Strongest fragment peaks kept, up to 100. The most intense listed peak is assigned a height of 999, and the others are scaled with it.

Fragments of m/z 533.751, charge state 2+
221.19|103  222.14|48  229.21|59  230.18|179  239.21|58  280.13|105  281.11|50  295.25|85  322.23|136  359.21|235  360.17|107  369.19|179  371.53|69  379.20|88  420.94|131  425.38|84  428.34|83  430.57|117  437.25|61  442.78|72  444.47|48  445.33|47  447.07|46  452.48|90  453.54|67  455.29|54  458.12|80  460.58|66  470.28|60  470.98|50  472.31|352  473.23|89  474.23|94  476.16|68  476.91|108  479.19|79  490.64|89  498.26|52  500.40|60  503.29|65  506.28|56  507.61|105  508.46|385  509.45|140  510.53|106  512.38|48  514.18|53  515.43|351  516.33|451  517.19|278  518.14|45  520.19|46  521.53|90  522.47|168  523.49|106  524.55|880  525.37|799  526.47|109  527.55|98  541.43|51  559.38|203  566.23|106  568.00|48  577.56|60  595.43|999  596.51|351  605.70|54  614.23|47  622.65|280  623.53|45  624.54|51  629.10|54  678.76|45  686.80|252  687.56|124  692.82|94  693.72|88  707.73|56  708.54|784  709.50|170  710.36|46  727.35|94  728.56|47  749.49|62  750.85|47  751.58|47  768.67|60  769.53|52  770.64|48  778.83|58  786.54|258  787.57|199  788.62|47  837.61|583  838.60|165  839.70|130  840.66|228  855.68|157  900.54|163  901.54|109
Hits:
* NDELSWFR [99%]
Formula: C48H67N13O15; Bond coverage: 6 of 7; Precursor neutral mass: 1065.487 Da
Matched peaks: {"y2": 322.23, "y3": 508.46, "y4": 595.43, "y5": 708.54, "y6": 837.61, "y7^2+": 476.91, "b2": 230.18, "b3": 359.21, "b4": 472.31, "b5": 559.38, "b4-17": 455.29, "b5-18": 541.43, "b6-18": 727.35, "parent-18^2+": 524.55, "b4 isotope": 473.23, "y3 isotope": 509.45, "y4 isotope": 596.51, "y5 isotope": 709.50, "y6 isotope": 838.60}

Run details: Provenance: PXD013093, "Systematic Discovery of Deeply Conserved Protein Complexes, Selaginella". The sample originates from Selaginella moellendorffii. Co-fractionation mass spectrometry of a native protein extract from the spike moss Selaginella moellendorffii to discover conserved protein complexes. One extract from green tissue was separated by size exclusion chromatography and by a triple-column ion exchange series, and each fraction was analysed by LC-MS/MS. Experimental condition: run type: fraction series; material: green tissue; extract: native protein extract, size exclusion chromatography; fraction: SEC fraction 06. Digestion of the proteins employed trypsin. For these measurements the instrument was Orbitrap Fusion Lumos. Fragment masses are of low resolution, good to about 0.5 m/z.